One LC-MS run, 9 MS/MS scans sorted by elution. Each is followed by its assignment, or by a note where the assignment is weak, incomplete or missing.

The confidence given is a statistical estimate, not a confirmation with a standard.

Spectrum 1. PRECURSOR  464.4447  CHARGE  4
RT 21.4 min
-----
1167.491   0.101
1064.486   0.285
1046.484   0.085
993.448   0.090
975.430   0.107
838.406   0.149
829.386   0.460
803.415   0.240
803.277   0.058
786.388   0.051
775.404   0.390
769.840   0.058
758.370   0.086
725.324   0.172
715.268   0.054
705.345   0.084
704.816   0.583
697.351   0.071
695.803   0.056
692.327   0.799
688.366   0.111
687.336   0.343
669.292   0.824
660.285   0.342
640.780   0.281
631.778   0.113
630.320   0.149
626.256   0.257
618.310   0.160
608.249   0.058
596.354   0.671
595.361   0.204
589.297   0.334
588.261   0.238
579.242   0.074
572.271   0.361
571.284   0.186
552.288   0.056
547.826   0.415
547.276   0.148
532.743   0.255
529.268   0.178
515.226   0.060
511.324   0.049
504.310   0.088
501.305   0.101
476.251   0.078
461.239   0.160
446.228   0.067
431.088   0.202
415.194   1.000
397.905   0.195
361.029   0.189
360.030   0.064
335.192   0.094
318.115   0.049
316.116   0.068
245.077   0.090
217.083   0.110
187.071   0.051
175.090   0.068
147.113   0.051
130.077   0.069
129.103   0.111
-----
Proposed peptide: MADEAGSEAD(-h2o)HEGTHSTK, probability 65% / MADEAGSEADHE(-h2o)GTHSTK, probability 25% / something else, probability 10%
Precursor neutral mass: 1853.750 Da
Labelled peaks for the first candidate: y1-H2O = 129.103 | y1 = 147.113 | a2 = 175.090 | int(ADE) = 316.116 | b3 = 318.115 | y3 = 335.192 | y10^2+ = 532.743 | y11-H2O^2+ = 588.261 | y6 = 630.320 | y12-H2O^2+ = 631.778 | y12^2+ = 640.780 | y13-H2O^2+ = 660.285 | y13^2+ = 669.292 | y14-H2O^2+ = 695.803 | y14^2+ = 704.816 | y9-H2O = 975.430 | y9 = 993.448 | y10-H2O = 1046.484 | y10 = 1064.486

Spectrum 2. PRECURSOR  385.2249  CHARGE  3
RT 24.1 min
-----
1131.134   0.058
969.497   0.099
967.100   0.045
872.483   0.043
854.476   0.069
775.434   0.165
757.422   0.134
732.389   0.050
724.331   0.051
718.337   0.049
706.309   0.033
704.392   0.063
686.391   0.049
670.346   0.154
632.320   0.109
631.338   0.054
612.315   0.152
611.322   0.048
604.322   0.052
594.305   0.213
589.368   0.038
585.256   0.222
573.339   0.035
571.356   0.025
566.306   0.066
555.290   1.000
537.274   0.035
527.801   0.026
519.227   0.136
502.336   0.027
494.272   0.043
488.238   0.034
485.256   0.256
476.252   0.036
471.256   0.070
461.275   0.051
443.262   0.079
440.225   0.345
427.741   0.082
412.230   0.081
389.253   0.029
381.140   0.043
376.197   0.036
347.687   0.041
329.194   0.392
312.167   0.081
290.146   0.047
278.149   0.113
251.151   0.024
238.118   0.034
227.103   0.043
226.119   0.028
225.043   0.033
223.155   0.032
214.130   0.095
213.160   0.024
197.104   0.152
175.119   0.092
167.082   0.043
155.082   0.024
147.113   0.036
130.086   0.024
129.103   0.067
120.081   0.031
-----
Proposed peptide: unidentified
Precursor neutral mass: 1152.653 Da

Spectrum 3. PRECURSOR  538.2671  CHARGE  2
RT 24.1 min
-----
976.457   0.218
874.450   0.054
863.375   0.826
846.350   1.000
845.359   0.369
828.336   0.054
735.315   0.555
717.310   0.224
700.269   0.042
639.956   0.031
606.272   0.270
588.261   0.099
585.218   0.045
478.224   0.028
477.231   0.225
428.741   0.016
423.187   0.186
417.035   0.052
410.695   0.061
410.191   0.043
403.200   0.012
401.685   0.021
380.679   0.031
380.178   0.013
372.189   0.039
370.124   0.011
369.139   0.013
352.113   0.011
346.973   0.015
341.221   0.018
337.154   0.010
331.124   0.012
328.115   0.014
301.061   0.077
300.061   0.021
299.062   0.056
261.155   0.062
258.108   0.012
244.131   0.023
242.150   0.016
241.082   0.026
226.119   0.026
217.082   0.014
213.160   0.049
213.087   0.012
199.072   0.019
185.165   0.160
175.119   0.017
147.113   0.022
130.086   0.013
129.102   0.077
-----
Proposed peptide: VLQEESQ(deam)NK, probability 95%
Modifications: deamidation on Q7; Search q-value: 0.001; Precursor neutral mass: 1074.520 Da
Labelled peaks: y1-H2O = 129.102 | y1-NH3 = 130.086 | y1 = 147.113 | a2 = 185.165 | int(ES-H2O) = 199.072 | b2 = 213.160 | int(ES) = 217.082 | int(LQ) = 242.150 | y2-NH3 = 244.131 | int(QE) = 258.108 | y2 = 261.155 | int(SQ(deam)N) = 331.124 | b3 = 341.221 | y3-H2O = 372.189 | y7-H2O^2+ = 423.187 | y4 = 477.231 | y5-H2O = 588.261 | y5 = 606.272 | y6-H2O = 717.310 | y6 = 735.315 | y7-H2O = 845.359 | y7-NH3 = 846.350 | y7 = 863.375 | y8 = 976.457

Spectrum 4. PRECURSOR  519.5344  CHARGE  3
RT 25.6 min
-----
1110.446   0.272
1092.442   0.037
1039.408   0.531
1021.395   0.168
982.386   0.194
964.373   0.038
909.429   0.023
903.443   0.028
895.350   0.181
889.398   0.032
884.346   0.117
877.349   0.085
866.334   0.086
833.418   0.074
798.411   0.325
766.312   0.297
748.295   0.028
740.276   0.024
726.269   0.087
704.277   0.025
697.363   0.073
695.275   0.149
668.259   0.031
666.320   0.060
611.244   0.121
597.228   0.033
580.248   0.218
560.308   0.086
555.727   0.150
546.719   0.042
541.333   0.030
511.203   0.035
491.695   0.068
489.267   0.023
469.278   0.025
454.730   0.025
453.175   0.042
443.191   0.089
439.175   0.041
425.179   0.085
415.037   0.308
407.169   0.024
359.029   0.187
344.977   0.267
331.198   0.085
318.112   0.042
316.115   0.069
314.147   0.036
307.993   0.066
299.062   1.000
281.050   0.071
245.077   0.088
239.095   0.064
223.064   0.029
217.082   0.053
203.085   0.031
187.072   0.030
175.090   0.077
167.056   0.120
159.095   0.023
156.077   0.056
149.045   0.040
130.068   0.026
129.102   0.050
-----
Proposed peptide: MADEAGSEADHEGTH, probability 99%
Modifications: none; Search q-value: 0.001; Precursor neutral mass: 1555.581 Da; Cleavage: one end was not made by the enzyme
Labelled peaks: y1 = 156.077 | a2 = 175.090 | int(AD) = 187.072 | b2 = 203.085 | int(SE) = 217.082 | int(DE) = 245.077 | y3 = 314.147 | int(ADE) = 316.115 | b3 = 318.112 | y4-H2O = 425.179 | y8-H2O^2+ = 439.175 | y4 = 443.191 | int(EADH) = 453.175 | y9^2+ = 491.695 | y10-H2O^2+ = 511.203 | y11-H2O^2+ = 546.719 | y11^2+ = 555.727 | y5 = 580.248 | y12-H2O^2+ = 611.244 | y6 = 695.275 | y14-H2O^2+ = 704.277 | y7-H2O = 748.295 | y7 = 766.312 | y8-H2O = 877.349 | y8 = 895.350 | y9-H2O = 964.373 | y9 = 982.386 | y10-H2O = 1021.395 | y10 = 1039.408 | y11-H2O = 1092.442 | y11 = 1110.446

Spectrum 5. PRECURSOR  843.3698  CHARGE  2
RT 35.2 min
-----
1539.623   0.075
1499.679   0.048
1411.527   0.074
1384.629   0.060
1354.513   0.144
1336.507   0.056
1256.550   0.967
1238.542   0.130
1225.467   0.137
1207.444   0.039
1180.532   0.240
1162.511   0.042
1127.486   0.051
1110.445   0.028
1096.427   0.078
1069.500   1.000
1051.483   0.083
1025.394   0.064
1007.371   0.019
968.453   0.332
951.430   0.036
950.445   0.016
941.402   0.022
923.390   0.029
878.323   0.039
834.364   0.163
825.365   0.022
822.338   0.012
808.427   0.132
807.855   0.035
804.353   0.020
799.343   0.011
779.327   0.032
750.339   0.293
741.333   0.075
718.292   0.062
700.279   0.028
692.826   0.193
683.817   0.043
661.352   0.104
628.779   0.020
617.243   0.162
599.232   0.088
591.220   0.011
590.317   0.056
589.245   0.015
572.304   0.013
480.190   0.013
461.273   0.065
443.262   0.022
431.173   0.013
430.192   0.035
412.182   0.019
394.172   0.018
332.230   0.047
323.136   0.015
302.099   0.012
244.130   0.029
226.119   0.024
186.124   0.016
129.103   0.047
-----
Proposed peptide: unidentified
Precursor neutral mass: 1684.725 Da

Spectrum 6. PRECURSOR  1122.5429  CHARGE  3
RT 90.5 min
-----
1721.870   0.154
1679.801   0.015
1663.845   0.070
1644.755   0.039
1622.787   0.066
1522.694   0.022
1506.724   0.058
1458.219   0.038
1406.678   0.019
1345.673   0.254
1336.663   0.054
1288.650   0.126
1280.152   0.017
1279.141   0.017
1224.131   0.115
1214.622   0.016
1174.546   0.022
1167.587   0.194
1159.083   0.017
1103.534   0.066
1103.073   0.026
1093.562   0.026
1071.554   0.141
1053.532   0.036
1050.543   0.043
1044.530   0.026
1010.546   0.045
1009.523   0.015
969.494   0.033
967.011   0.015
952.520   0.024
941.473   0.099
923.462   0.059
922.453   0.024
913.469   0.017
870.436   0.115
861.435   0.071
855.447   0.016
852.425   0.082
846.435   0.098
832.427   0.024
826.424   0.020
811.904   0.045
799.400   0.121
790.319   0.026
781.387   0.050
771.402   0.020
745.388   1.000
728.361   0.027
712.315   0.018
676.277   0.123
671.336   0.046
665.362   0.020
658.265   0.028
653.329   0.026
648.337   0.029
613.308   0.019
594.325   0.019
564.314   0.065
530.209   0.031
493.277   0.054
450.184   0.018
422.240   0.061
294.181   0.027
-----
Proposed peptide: KSPSDVK(cm)PLPSPDTDVPLSSVEIENPETSDQ, probability 20% / K(cm)SPSDVKPLPSPDTDVPLSSVEIENPETSDQ, probability 15% / something else, probability 65%
Precursor neutral mass: 3364.607 Da
Labelled peaks for the first candidate: y4 = 450.184 | int(PETSD) = 530.209 | y6-H2O = 658.265 | y6 = 676.277 | y7 = 790.319 | b15^2+ = 811.904 | b16-H2O^2+ = 852.425 | b16^2+ = 861.435 | b9 = 1010.546 | b20-H2O^2+ = 1044.530 | b20^2+ = 1053.532 | b21^2+ = 1103.073 | b22-NH3^2+ = 1159.083 | b22^2+ = 1167.587 | b23^2+ = 1224.131 | b24^2+ = 1288.650 | b25-H2O^2+ = 1336.663 | b25^2+ = 1345.673 | b15 = 1622.787 | y15 = 1644.755 | b16 = 1721.870

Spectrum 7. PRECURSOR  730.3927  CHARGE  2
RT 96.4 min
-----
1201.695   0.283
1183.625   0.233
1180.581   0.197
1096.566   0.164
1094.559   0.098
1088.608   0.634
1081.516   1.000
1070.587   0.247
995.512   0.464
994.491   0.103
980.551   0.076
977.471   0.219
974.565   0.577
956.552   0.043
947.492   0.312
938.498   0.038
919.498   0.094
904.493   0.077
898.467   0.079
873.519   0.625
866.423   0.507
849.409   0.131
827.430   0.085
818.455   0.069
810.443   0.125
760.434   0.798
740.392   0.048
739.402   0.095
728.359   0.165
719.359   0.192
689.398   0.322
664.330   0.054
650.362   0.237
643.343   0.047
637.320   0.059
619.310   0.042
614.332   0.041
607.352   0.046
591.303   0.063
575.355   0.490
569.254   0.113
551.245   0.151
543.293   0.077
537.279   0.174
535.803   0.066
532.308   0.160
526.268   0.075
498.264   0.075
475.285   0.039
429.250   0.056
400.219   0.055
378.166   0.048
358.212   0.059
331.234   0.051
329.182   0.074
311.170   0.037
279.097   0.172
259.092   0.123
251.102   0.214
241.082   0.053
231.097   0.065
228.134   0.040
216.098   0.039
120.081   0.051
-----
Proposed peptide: Q(deam)ELNTLANPFLAK, probability 99%
Modifications: deamidation on Q1; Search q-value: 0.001; Precursor neutral mass: 1458.771 Da
Labelled peaks: immonium F = 120.081 | int(NT) = 216.098 | int(LN) = 228.134 | a2 = 231.097 | b2-H2O = 241.082 | b2 = 259.092 | int(LNT-H2O) = 311.170 | int(LNT) = 329.182 | y3 = 331.234 | int(PFL) = 358.212 | int(NTLA) = 400.219 | int(PFLA) = 429.250 | y10-H2O^2+ = 535.803 | b5-H2O = 569.254 | y5 = 575.355 | y6 = 689.398 | y7 = 760.434 | y8 = 873.519 | y9-H2O = 956.552 | y9 = 974.565 | y10 = 1088.608 | y11 = 1201.695

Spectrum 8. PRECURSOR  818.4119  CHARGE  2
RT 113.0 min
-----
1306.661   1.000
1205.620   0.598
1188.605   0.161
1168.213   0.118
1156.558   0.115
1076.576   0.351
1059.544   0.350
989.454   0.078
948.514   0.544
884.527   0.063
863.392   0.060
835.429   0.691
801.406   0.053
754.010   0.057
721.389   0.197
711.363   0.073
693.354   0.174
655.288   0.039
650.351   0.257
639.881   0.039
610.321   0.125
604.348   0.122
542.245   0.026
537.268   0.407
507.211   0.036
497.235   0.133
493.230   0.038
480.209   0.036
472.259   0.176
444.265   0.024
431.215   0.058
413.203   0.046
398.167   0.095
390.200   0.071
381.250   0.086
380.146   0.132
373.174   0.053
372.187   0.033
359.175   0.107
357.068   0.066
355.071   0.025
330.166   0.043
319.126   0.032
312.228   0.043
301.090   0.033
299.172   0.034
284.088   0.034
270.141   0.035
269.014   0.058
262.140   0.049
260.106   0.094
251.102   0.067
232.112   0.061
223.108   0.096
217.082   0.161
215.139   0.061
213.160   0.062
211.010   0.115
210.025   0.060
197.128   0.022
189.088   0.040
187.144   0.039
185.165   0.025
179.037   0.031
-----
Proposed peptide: SELTQ(deam)QLNALFQDK, probability 99%
Modifications: deamidation on Q5; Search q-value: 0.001; Precursor neutral mass: 1634.809 Da
Labelled peaks: int(LT-CO) = 187.144 | a2 = 189.088 | int(LT-H2O) = 197.128 | int(LT) = 215.139 | b2 = 217.082 | y2 = 262.140 | int(LNA) = 299.172 | b3 = 330.166 | y3-H2O = 372.187 | y3-NH3 = 373.174 | y3 = 390.200 | b4-H2O = 413.203 | b4 = 431.215 | y4 = 537.268 | b5-H2O = 542.245 | y5 = 650.351 | y6 = 721.389 | b7 = 801.406 | y7 = 835.429 | y8 = 948.514 | y9-NH3 = 1059.544 | y9 = 1076.576 | y10 = 1205.620 | y11 = 1306.661

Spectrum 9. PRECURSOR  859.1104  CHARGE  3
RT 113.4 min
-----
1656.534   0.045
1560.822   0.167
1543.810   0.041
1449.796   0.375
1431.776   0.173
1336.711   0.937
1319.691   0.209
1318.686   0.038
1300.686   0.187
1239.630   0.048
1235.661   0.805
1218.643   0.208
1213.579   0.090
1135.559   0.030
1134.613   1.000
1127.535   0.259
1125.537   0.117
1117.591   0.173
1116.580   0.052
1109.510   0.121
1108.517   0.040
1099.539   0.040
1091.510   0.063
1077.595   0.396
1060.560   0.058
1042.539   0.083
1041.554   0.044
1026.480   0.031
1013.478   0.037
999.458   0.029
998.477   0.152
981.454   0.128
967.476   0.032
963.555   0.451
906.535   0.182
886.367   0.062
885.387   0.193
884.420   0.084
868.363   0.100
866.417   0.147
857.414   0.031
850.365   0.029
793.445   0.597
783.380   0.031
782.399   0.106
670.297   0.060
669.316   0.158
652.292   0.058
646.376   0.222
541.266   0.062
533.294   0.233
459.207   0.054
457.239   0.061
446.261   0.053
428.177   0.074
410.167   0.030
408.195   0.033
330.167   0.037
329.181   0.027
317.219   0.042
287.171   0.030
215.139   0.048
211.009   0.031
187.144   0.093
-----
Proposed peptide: TLNQPDSQ(deam)LQLTTGNGLFLSEGLK, probability 70% / TLN(deam)QPDSQLQLTTGNGLFLSEGLK, probability 10% / TLNQ(deam)PDSQLQLTTGNGLFLSEGLK, probability 10% / something else, probability 10%
Precursor neutral mass: 2574.309 Da
Labelled peaks for the first candidate: a2 = 187.144 | b2 = 215.139 | y3 = 317.219 | b3 = 329.181 | int(SQ(deam)L) = 330.167 | int(QPDS) = 428.177 | y4 = 446.261 | b4 = 457.239 | y5 = 533.294 | y6 = 646.376 | b6-NH3 = 652.292 | b6 = 669.316 | y7 = 793.445 | b8-NH3 = 868.363 | b8 = 885.387 | y8 = 906.535 | y9 = 963.555 | b9-NH3 = 981.454 | b9 = 998.477 | y10-NH3 = 1060.560 | y10 = 1077.595 | b10-H2O = 1108.517 | b10-NH3 = 1109.510 | y11-NH3 = 1117.591 | y11 = 1134.613 | y12-NH3 = 1218.643 | y12 = 1235.661 | b11 = 1239.630 | y13-H2O = 1318.686 | y13-NH3 = 1319.691 | y13 = 1336.711 | y14-H2O = 1431.776 | y14 = 1449.796 | y15-NH3 = 1560.822

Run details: Species: Homo sapiens. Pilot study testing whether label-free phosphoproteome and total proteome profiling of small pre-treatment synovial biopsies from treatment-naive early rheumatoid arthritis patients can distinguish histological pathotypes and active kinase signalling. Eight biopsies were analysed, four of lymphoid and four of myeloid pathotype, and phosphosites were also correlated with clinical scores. The sample: material: synovial tissue biopsy; clinical group: rheumatoid arthritis, lymphoid pathotype; treatment: none (treatment-naive); extract: total proteome. Digestion enzyme: trypsin. Instrument | Q Exactive.